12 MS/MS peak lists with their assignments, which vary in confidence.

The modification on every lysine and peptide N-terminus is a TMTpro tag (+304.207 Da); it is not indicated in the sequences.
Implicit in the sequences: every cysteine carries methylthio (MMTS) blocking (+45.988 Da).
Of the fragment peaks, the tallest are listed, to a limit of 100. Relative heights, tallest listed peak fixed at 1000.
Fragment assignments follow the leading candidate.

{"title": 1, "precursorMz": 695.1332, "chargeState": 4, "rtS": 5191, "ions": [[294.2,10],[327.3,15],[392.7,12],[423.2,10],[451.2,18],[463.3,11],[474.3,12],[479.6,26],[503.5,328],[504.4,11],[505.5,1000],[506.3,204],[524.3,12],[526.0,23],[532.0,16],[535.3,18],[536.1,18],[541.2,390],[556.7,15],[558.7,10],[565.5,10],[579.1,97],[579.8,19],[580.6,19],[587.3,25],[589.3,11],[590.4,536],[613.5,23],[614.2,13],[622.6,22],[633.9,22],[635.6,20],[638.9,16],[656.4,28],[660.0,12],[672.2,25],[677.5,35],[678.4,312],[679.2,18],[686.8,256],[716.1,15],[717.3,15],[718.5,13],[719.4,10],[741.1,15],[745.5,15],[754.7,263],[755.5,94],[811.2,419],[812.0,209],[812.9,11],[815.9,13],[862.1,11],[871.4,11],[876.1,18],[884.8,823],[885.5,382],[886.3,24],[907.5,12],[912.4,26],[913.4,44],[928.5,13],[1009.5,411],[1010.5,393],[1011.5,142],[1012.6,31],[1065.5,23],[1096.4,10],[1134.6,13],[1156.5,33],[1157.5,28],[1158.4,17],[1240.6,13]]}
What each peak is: 587.3 -> y5 | 912.4 -> y8 | 1009.5 -> y9 | 505.5 -> y9++ | 1156.5 -> y10 | 579.1 -> y10++ | 613.5 -> b9++ | 754.7 -> b12++ | 811.2 -> b13++ | 884.8 -> b14++ | 1157.5 -> y10 isotope
Candidates, best first:
1. LHLSGIDANPNALFPPVEFPAPR with an M+1 precursor, strong, 90%
2. LHLSGIDANPN(+0.98)ALFPPVEFPAPR, very weak, 5%
The 1 Da shift has two readings: isotope or deamidation.

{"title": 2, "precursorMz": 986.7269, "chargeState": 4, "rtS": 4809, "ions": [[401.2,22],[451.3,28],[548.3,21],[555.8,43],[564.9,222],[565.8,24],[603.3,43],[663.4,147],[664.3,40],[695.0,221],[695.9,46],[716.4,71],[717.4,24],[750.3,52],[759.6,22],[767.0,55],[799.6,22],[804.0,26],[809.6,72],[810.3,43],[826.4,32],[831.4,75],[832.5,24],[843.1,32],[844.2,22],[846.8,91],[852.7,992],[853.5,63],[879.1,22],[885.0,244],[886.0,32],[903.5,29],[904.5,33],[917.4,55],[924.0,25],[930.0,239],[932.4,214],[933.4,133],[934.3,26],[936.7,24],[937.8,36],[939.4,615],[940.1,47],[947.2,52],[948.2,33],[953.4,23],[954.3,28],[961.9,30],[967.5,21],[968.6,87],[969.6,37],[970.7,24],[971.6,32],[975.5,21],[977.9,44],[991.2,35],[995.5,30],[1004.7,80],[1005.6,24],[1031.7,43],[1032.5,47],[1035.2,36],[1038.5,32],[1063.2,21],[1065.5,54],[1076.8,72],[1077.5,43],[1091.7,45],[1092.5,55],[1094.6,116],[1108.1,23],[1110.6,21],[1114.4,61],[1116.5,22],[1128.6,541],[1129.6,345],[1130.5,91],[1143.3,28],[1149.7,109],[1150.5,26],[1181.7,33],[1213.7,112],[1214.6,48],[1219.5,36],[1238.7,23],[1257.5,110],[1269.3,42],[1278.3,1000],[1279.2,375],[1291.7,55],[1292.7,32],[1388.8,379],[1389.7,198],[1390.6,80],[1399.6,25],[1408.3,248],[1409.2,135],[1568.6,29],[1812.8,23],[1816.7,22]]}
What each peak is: 401.2 -> y3 | 603.3 -> y5 | 716.4 -> y6 | 831.4 -> y7 | 932.4 -> y8 | 1031.7 -> y9 | 1128.6 -> y10 | 564.9 -> y10++ | 1291.7 -> y11 | 1388.8 -> y12 | 695.0 -> y12++ | 1094.6 -> y30+++ | 548.3 -> b2 | 663.4 -> b3 | 750.3 -> b4 | 904.5 -> b6 | 991.2 -> b16++ | 1149.7 -> b19++ | 1213.7 -> b20++ | 1278.3 -> b21++ | 852.7 -> b21+++ | 885.0 -> b22+++ | 1408.3 -> b23++ | 939.4 -> b23+++ | 1110.6 -> y10-H2O | 664.3 -> b3 isotope | 717.4 -> y6 isotope | 832.5 -> y7 isotope | 933.4 -> y8 isotope | 1129.6 -> y10 isotope | 1292.7 -> y11 isotope | 1389.7 -> y12 isotope
Candidates, best first:
1. NEDSPGPPVGSHHAFFSDDQEPYPVTDISDLIR with an M+1 precursor, very strong, 99%

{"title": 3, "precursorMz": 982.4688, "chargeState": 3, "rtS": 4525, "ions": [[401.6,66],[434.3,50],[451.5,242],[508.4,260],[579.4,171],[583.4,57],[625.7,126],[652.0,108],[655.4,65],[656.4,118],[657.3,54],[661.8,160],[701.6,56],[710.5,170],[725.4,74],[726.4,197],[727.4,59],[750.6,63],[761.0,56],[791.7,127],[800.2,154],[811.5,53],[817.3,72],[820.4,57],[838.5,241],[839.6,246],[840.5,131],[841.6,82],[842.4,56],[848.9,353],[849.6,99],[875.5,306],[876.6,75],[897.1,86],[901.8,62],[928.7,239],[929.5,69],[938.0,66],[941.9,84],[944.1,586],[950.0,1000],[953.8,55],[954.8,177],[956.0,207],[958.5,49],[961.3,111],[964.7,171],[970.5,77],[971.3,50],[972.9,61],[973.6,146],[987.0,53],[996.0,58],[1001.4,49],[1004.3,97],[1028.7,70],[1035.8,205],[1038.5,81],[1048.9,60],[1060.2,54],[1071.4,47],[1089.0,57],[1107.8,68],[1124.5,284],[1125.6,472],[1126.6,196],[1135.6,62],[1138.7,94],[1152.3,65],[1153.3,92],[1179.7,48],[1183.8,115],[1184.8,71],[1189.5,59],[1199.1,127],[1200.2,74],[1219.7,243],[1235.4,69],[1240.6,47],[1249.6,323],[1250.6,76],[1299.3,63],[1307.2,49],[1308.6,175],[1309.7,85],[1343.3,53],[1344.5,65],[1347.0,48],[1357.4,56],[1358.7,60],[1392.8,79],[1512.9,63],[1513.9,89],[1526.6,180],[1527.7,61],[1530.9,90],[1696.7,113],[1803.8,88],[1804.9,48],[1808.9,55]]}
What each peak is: 451.5 -> y1 | 508.4 -> y2 | 579.4 -> y3 | 726.4 -> y4 | 875.5 -> y5 | 1038.5 -> y6 | 1249.6 -> y8 | 710.5 -> b9++ | 1696.7 -> b11 | 848.9 -> b11++ | 954.8 -> b13++ | 1183.8 -> b16++ | 1219.7 -> b17++ | 434.3 -> y1-NH3 | 800.2 -> b11-H3PO4++ | 987.0 -> b14-H3PO4++ | 1199.1 -> b18-H3PO4++ | 950.0 -> precursor-H3PO4+++ | 876.6 -> y5 isotope | 1250.6 -> y8 isotope
Candidates, best first:
1. LRT(+79.97)STIM(+15.99)TDYNPNYCFAGK, very weak, 30%
2. LRTS(+79.97)TIM(+15.99)TDYNPNYCFAGK, very weak, 25%
3. LRTSTIM(+15.99)T(+79.97)DYNPNYCFAGK, very weak, 25%
4. LRTST(+79.97)IM(+15.99)TDYNPNYCFAGK, very weak, 15%
Too few site-determining ions to place the modification firmly.

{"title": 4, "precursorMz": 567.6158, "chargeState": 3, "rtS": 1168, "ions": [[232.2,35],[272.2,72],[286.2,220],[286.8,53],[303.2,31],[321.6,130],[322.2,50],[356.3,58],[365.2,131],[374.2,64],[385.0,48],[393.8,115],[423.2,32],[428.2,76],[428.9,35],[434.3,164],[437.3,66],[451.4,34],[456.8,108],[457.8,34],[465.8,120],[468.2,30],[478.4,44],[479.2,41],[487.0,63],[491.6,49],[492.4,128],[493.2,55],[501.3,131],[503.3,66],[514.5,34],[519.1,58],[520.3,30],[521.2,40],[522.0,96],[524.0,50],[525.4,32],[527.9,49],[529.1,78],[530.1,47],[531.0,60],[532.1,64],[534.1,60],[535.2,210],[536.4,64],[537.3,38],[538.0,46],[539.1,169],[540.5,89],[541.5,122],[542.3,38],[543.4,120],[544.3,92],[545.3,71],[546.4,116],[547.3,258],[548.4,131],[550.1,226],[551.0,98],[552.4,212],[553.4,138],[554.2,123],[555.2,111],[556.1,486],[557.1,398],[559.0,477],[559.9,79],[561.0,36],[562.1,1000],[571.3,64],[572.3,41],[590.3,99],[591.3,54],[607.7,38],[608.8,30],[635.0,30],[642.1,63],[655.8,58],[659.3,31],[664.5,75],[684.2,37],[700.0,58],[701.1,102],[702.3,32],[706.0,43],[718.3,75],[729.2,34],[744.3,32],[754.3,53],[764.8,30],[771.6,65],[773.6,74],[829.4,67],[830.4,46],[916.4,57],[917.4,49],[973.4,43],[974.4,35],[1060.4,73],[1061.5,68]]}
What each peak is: no ion series assigned
Candidates, best first: none found

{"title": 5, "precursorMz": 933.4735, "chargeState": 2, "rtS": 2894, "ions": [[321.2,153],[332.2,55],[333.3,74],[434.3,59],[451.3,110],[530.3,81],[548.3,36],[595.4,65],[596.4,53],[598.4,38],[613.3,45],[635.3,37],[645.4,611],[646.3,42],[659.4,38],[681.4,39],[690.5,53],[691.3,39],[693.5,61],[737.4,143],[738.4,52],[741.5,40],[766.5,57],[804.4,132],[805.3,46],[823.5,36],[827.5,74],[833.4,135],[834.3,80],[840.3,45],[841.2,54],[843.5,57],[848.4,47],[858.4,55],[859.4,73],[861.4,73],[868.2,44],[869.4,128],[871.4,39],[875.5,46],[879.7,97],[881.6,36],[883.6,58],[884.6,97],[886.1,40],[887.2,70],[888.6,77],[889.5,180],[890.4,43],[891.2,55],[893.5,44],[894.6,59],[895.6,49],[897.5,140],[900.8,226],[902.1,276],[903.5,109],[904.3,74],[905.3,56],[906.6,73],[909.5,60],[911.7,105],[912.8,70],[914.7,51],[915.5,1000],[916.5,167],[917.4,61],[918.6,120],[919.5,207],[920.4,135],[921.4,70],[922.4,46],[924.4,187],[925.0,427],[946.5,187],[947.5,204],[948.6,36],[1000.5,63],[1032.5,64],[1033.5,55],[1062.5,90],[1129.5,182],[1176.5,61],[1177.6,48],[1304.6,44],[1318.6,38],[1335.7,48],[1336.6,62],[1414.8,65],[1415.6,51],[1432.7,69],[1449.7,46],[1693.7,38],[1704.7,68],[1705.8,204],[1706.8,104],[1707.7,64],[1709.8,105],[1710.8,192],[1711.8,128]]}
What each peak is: 530.3 -> y4 | 659.4 -> y5 | 833.4 -> y7 | 946.5 -> y8 | 1176.5 -> y10 | 1304.6 -> y11 | 434.3 -> b1 | 690.5 -> b3 | 1336.6 -> b9 | 1449.7 -> b10 | 1414.8 -> y12-H2O | 903.5 -> b5-NH3 | 1318.6 -> b9-H2O | 924.4 -> precursor-H2O++ | 834.3 -> y7 isotope | 1177.6 -> y10 isotope
Candidates, best first:
1. EQQN(+0.98)DISSELQNR, weak, 55%
2. EQQNDISSELQNR with an M+1 precursor, very weak, 5%
3. anything else, weak, 40%
The 1 Da shift has two readings: isotope or deamidation.

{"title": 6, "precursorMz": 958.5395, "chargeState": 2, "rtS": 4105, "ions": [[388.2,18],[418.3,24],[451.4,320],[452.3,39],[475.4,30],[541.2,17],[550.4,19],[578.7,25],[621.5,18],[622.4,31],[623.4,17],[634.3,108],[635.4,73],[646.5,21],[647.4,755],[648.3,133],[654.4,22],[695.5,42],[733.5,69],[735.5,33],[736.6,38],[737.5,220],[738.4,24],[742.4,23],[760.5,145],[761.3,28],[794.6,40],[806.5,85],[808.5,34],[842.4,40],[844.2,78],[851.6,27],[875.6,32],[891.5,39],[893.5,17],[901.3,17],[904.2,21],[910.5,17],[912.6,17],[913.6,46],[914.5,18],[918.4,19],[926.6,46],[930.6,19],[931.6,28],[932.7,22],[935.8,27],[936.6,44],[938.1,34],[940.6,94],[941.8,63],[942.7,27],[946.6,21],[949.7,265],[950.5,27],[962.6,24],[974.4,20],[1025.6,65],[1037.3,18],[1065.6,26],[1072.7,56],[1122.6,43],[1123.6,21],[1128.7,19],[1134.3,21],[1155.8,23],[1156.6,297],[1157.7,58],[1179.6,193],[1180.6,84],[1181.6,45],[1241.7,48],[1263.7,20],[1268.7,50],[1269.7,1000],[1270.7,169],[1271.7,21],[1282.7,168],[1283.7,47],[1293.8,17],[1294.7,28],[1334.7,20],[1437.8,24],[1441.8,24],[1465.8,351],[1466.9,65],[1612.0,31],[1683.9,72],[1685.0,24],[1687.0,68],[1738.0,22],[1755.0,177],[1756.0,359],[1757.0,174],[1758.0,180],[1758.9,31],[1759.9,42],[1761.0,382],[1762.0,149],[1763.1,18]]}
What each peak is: no ion series assigned
Candidates, best first: no confident match

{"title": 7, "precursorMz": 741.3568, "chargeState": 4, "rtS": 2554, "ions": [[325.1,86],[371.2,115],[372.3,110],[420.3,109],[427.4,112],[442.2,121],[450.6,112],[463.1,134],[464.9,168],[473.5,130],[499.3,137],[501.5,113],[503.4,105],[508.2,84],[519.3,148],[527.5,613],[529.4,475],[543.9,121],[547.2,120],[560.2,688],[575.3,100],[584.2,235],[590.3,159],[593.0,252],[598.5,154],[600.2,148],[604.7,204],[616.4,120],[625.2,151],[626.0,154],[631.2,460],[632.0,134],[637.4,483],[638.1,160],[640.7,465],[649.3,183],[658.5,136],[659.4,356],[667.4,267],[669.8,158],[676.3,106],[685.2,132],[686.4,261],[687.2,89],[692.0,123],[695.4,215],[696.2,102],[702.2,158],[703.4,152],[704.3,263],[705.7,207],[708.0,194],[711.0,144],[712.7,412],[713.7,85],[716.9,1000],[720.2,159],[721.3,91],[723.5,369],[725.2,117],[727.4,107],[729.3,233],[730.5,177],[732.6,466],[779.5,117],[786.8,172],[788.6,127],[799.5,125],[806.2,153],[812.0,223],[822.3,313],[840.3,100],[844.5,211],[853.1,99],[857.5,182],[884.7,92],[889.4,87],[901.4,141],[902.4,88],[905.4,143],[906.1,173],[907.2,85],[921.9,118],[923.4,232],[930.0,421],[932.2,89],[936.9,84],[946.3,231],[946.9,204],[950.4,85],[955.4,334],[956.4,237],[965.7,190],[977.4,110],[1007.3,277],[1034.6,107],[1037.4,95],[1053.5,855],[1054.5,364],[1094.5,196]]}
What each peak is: 529.4 -> y5 | 600.2 -> y6 | 729.3 -> y7 | 857.5 -> y8 | 1053.5 -> y10 | 527.5 -> y10++ | 901.4 -> y14++ | 930.0 -> y15++ | 965.7 -> y16++ | 442.2 -> b1 | 955.4 -> b12++ | 637.4 -> b12+++ or b13-H3PO4+++ | 844.5 -> y13++ or b18+++ | 716.9 -> precursor-H3PO4++++ | 1054.5 -> y10 isotope
Candidates, best first:
1. HTSCS(+79.97)SAGNDSKPVQEAPSVAR, weak, 50%
2. HTS(+79.97)CSSAGNDSKPVQEAPSVAR, very weak, 25%
3. HTSCSS(+79.97)AGNDSKPVQEAPSVAR, very weak, 15%
4. HT(+79.97)SCSSAGNDSKPVQEAPSVAR, very weak, 5%
Too few site-determining ions to place the modification firmly.

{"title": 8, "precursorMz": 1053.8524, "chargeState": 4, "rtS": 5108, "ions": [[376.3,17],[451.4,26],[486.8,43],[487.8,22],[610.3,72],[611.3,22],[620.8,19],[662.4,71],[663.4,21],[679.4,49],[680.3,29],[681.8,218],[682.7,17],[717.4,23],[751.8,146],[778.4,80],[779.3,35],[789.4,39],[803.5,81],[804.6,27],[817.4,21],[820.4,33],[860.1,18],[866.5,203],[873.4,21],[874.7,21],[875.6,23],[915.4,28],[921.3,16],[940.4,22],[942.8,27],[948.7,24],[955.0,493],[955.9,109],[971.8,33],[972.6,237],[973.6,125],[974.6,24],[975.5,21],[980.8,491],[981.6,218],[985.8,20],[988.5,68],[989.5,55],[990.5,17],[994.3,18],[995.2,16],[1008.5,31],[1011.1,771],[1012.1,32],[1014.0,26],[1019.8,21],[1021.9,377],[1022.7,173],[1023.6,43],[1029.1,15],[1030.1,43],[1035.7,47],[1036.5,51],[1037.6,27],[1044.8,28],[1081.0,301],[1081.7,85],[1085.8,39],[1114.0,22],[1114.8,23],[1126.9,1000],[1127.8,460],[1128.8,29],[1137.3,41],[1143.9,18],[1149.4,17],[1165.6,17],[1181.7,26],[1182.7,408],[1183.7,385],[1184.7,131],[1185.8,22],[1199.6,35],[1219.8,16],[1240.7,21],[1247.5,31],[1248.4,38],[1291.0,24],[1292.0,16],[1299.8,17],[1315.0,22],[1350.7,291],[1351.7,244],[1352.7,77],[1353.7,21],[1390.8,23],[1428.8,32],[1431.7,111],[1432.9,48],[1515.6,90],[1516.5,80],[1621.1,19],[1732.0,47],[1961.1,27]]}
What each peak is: 451.4 -> y1 | 803.5 -> y5 | 1021.9 -> y17++ | 681.8 -> y17+++ | 1126.9 -> y19++ | 751.8 -> y19+++ | 1431.7 -> y25++ | 955.0 -> y25+++ | 1515.6 -> y27++ | 1011.1 -> y27+++ | 1081.0 -> y29+++ | 662.4 -> b3 | 873.4 -> b5 | 972.6 -> b6 | 1350.7 -> b10 | 980.8 -> b16++ | 1085.8 -> b18++ | 1182.7 -> b8 or b20++ | 663.4 -> b3 isotope | 804.6 -> y5 isotope | 973.6 -> b6 isotope | 1351.7 -> b10 isotope
Candidates, best first:
1. TQQPNVPIPAPPSSQLPIPPSQPAQ(+0.98)LALHVPTPGK, weak, 50%
2. TQQPNVPIPAPPSSQLPIPPSQ(+0.98)PAQLALHVPTPGK, very weak, 20%
3. TQQPNVPIPAPPSSQLPIPPSQPAQLALHVPTPGK with an M+1 precursor, very weak, 5%
4. anything else, very weak, 25%

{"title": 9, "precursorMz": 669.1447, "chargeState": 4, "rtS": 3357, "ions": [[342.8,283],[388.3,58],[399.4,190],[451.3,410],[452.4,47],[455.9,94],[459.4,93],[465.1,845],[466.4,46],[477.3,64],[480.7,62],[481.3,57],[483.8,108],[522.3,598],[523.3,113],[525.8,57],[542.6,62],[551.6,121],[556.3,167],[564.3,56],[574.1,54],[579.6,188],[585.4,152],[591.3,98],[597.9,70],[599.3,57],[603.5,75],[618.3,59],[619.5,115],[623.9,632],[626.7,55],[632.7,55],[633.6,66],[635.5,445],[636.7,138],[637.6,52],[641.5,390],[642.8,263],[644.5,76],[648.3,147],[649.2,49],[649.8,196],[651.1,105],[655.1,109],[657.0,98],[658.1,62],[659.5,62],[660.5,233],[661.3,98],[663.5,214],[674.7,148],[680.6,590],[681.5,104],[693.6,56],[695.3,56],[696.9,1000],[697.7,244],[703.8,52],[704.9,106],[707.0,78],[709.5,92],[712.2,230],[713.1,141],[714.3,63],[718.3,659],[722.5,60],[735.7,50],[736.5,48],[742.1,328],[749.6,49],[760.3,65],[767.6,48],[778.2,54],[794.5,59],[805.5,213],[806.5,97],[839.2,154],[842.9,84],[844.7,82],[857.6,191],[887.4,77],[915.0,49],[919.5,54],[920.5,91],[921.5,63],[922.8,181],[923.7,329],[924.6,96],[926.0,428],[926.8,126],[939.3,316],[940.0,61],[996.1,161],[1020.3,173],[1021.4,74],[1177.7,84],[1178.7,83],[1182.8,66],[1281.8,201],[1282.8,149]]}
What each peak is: 451.3 -> y1 | 522.3 -> y2 | 635.5 -> y3 | 805.5 -> y5 | 920.5 -> y6 | 1281.8 -> y9 | 641.5 -> y9++ | 857.6 -> y10++ | 939.3 -> y11++ | 556.3 -> b2 | 342.8 -> b3++ | 399.4 -> b4++ | 696.9 -> b6++ | 623.9 -> b10+++ | 1020.3 -> b12++ | 680.6 -> b12+++ | 718.3 -> b13+++ | 742.1 -> b14+++ | 452.4 -> y1 isotope | 523.3 -> y2 isotope | 806.5 -> y5 isotope | 921.5 -> y6 isotope | 1282.8 -> y9 isotope
Candidates, best first:
1. NHQLYKPYTN(+0.98)GIIAK, strong, 95%

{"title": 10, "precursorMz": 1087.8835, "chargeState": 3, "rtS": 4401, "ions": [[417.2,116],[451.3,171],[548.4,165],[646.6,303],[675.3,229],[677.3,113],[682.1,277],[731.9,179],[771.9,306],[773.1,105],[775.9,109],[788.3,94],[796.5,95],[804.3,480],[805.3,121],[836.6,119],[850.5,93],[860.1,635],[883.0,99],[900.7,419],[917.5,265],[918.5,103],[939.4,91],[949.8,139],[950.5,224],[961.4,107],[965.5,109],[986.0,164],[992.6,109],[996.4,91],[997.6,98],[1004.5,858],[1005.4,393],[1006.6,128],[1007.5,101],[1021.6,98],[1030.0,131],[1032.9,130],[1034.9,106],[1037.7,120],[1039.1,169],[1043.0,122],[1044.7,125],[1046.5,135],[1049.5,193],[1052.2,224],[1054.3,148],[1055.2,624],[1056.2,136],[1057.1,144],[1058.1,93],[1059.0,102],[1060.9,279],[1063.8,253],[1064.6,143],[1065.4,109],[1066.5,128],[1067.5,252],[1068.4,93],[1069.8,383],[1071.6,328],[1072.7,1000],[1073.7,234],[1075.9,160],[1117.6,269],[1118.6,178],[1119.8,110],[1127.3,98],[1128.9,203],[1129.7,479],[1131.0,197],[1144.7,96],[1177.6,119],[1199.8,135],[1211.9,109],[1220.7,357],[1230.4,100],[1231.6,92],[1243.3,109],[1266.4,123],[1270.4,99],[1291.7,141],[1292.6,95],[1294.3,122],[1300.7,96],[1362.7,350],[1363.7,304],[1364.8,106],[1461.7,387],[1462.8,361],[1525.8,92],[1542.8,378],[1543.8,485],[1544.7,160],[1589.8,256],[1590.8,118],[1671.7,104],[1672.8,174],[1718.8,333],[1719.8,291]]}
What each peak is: 417.2 -> y3 | 675.3 -> y5 | 804.3 -> y6 | 1004.5 -> y8 | 1117.6 -> y9 | 1542.8 -> y13 | 771.9 -> y13++ | 836.6 -> y14++ | 900.7 -> y15++ | 1220.7 -> b8 | 1291.7 -> b9 | 1362.7 -> b10 | 1461.7 -> b11 | 1589.8 -> b12 | 1718.8 -> b13 | 860.1 -> b13++ | 1072.7 -> b17++ | 1543.8 -> b25++ | 1525.8 -> y13-NH3 | 917.5 -> b5 or y7 | 1128.9 -> y20++ or b18++ | 805.3 -> y6 isotope | 1005.4 -> y8 isotope | 1118.6 -> y9 isotope | 1292.6 -> b9 isotope | 1363.7 -> b10 isotope | 1462.8 -> b11 isotope | 1590.8 -> b12 isotope | 1719.8 -> b13 isotope
Candidates, best first:
1. INQQESTDAAVQEPSQLISLEEENQR with an M+1 precursor, strong, 95%

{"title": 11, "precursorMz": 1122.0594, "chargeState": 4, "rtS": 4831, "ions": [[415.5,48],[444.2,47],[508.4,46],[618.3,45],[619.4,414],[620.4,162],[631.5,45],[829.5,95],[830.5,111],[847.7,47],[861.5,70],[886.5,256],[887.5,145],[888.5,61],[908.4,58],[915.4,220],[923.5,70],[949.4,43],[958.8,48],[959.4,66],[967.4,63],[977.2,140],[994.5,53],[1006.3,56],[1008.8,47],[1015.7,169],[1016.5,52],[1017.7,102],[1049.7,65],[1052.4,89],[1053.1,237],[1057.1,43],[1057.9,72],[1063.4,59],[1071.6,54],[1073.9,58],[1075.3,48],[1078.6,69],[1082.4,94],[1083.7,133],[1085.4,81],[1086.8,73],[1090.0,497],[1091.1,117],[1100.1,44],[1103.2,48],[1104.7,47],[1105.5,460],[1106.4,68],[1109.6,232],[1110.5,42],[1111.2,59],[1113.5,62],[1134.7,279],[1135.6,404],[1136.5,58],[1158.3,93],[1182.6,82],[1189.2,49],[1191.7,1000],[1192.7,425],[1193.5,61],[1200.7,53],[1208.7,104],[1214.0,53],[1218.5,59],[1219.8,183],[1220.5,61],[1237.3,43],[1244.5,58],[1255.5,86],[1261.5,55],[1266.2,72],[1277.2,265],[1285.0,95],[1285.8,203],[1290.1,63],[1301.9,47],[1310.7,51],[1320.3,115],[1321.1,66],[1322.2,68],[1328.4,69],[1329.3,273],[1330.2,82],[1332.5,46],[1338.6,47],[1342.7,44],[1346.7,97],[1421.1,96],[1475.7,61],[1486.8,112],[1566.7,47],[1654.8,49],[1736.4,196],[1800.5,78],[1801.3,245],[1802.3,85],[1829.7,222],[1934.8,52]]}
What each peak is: 619.4 -> y3 | 829.5 -> y5 | 415.5 -> y5++ | 886.5 -> y6 | 1015.7 -> y7 | 508.4 -> y7++ | 1085.4 -> b16++ | 1134.7 -> b17++ | 1285.0 -> b20++ | 1421.1 -> b23++ | 1052.4 -> y19++ or y28-H2O+++ | 620.4 -> y3 isotope | 887.5 -> y6 isotope | 1016.5 -> y7 isotope
Candidates, best first:
1. YDVDLSLTTQDTEHDMVISTSPSGGSEADIEGPLPAK with an M+1 precursor, weak, 40%
2. YDVDLSLTTQ(+0.98)DTEHDMVISTSPSGGSEADIEGPLPAK, very weak, 30%
3. anything else, very weak, 30%
The 1 Da shift has two readings: isotope or deamidation.

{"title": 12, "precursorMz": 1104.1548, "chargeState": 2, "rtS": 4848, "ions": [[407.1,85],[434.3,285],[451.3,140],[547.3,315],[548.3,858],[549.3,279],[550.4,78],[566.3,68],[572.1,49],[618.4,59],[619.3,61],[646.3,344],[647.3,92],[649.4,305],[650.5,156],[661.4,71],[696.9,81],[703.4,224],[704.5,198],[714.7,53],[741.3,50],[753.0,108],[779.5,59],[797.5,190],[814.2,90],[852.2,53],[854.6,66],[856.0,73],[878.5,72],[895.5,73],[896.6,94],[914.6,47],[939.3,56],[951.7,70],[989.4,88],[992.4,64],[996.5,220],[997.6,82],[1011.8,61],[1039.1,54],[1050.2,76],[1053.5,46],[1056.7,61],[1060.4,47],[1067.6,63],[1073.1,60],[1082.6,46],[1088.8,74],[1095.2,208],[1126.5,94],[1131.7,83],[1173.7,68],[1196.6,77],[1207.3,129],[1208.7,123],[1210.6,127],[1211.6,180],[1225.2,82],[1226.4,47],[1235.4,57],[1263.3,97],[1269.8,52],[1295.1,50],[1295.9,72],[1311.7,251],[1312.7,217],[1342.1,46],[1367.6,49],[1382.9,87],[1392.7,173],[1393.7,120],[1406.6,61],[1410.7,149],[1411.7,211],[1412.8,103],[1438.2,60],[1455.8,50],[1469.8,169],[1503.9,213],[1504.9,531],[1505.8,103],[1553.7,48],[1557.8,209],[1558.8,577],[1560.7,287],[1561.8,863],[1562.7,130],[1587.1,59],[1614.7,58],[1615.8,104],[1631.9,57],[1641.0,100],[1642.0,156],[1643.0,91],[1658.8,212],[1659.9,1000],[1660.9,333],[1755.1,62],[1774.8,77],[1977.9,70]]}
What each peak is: 451.3 -> y1 | 548.3 -> y2 | 649.4 -> y3 | 895.5 -> y5 | 996.5 -> y6 | 1196.6 -> y8 | 1406.6 -> y10 | 1503.9 -> y11 | 1560.7 -> y12 | 1659.9 -> y13 | 547.3 -> b2 | 646.3 -> b3 | 703.4 -> b4 | 1210.6 -> b9 | 1311.7 -> b10 | 1410.7 -> b11 | 1557.8 -> b12 | 1658.8 -> b13 | 878.5 -> y5-NH3 | 1392.7 -> b11-H2O | 618.4 -> a3 | 434.3 -> b1 or y1-NH3 | 549.3 -> y2 isotope | 647.3 -> b3 isotope | 650.5 -> y3 isotope | 997.6 -> y6 isotope | 1312.7 -> b10 isotope | 1393.7 -> b11-H2O isotope | 1660.9 -> y13 isotope
Candidates, best first:
1. ELVGPPLAETVFTPK with an M+1 precursor, very strong, 99%

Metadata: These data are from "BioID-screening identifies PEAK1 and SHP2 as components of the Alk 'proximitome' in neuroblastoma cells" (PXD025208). The specimen is from Homo sapiens. The sample: strain: neuroblastoma cell line expressing inducible ALK-BirA*; material: cells; extract: streptavidin pull-down of biotinylated proteins. Peptides were generated by digestion with trypsin. MS2 spectra: CID, acquired on Orbitrap Fusion Lumos. Fragments were measured at unit resolution, so match them within 0.5 m/z.